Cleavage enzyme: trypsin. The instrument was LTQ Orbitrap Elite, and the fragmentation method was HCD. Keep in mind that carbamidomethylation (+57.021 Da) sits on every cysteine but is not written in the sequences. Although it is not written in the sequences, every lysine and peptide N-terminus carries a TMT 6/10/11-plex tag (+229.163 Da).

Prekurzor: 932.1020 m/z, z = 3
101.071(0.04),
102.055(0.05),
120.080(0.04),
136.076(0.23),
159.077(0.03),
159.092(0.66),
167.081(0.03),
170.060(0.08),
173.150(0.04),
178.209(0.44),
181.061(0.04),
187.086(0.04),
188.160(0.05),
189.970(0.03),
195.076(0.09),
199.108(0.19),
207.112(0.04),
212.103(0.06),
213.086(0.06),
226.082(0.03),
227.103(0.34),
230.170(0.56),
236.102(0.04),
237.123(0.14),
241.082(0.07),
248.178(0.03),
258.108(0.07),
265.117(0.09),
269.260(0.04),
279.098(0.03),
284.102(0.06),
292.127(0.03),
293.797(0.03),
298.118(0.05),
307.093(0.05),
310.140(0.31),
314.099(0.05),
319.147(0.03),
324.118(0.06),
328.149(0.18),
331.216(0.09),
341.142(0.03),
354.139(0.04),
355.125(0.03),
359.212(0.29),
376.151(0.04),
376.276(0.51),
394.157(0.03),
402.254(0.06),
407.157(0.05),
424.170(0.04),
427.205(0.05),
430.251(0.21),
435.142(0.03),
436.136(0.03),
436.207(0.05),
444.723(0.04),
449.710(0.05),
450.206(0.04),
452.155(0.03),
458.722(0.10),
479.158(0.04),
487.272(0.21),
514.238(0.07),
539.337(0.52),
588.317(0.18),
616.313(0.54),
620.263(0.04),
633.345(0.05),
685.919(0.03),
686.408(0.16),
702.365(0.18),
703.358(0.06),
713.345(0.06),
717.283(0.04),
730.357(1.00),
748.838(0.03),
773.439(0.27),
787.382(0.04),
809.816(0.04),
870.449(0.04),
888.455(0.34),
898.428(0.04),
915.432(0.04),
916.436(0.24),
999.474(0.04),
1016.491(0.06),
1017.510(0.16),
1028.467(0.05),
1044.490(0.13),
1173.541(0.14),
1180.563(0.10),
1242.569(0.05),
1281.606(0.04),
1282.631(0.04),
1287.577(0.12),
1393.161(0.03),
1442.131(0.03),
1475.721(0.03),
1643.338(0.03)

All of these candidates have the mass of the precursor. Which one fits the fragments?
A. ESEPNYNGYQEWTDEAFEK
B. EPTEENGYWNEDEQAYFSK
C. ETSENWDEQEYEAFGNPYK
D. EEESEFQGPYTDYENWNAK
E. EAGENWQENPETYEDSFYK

Option E, EAGENWQENPETYEDSFYK. Matching b and y ions: 2 for A, 4 for B, 3 for C, 2 for D and 17 for E.

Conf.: secure
Assigned peaks:
mz,ion
101.071,imm. Q
102.055,imm. E
120.080,imm. F
136.076,imm. Y
159.092,imm. W
199.108,internal PE-CO
212.103,internal NP
227.103,internal PE
230.170,cleaved tag
237.123,internal TY-CO
258.108,internal QE
265.117,internal TY
310.140,internal PET-H2O
328.149,internal PET
331.216,a1
359.212,b1
376.276,y1
402.254,a2
430.251,b2
487.272,b3
539.337,y2
588.317,a4
616.313,b4
686.408,y3
702.365,a5
730.357,b5
773.439,y4
870.449,y5-H2O
888.455,y5
898.428,b6-H2O
916.436,b6
1017.510,y6
1044.490,b7
1173.541,b8
1180.563,y7
1281.606,y8
1287.577,b9